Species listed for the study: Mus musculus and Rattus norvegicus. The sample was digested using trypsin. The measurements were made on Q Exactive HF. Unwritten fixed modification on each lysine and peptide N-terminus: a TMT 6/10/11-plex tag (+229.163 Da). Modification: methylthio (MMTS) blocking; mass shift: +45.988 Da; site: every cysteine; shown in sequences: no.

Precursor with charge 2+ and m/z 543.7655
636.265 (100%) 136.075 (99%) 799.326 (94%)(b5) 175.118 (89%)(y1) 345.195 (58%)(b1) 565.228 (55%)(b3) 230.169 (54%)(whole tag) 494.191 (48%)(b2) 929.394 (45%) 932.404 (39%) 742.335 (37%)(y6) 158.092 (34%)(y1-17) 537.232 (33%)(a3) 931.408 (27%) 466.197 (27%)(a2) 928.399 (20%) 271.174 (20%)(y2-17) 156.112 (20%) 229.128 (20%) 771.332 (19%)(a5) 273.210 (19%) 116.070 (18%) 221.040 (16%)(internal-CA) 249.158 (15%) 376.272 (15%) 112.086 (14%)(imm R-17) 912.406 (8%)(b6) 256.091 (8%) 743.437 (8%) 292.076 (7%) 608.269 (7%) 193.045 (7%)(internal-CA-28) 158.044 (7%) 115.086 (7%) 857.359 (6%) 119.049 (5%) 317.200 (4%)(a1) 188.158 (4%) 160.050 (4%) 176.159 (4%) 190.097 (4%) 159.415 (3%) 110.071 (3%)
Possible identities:
1. DCASFIR (confidence 0.90)
Modifications: only the fixed ones | Formula: C43[13C]4H76N11[15N]O13S2 | Error: -3.3 ppm | Cleavages seen: 5 of 6 | Order not shown by the fragments: S4-F5